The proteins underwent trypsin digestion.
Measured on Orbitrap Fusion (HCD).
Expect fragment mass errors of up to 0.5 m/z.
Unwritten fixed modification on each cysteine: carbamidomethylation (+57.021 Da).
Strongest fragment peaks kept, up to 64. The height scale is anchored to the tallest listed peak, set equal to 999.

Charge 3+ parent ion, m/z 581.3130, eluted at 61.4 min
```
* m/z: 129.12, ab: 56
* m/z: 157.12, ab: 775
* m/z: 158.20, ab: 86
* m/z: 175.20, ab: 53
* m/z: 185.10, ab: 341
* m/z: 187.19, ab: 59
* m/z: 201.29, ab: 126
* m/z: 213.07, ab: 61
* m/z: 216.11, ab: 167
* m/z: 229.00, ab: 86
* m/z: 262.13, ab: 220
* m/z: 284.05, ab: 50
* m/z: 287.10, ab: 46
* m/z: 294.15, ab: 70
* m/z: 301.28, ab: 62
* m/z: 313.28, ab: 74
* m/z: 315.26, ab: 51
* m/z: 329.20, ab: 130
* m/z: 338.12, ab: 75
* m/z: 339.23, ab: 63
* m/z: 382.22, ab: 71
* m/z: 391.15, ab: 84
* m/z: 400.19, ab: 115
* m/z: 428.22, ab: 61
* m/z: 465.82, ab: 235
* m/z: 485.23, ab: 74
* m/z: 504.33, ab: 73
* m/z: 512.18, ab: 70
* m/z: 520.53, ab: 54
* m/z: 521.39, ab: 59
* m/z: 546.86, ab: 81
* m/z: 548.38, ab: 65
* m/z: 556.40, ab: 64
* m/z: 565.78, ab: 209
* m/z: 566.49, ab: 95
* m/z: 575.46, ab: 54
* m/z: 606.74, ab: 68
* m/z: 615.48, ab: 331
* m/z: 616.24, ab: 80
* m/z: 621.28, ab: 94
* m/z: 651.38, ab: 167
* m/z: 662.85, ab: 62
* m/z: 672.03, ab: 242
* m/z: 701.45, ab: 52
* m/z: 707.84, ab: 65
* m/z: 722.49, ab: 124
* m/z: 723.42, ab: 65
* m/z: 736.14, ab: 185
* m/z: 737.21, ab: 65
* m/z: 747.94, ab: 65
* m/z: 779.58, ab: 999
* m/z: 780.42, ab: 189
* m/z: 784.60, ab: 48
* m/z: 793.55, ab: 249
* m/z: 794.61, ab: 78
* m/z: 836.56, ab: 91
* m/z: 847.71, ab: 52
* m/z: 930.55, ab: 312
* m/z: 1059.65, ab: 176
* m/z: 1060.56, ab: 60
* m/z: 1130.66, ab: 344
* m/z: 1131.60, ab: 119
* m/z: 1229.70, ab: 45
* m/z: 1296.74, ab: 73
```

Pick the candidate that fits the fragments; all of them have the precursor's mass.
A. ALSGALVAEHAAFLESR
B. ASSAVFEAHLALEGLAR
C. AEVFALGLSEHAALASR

Choose A, ALSGALVAEHAAFLESR.

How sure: very strong, 99%
Peak annotations:
ion	m/z
y15^2	779.58
a2 or y1-H2O	157.12
y10	1130.66
b2	185.10
y11^2	615.48
y8	930.55
y7	793.55
y12^2	672.03
y8^2	465.82
y2	262.13
y10^2	565.78
y14^2	736.14
y9	1059.65
y5	651.38
b4	329.20
y6	722.49
y10 iso1	1131.60
b5	400.19
y3	391.15
y7 iso1	794.61
y4	504.33
b5-H2O	382.22
y6 iso1	723.42
a4	301.28
y9 iso1	1060.56
y9-H2O^2	521.39
prec-H2O^3	575.46
y1	175.20
b16^2	784.60
y11	1229.70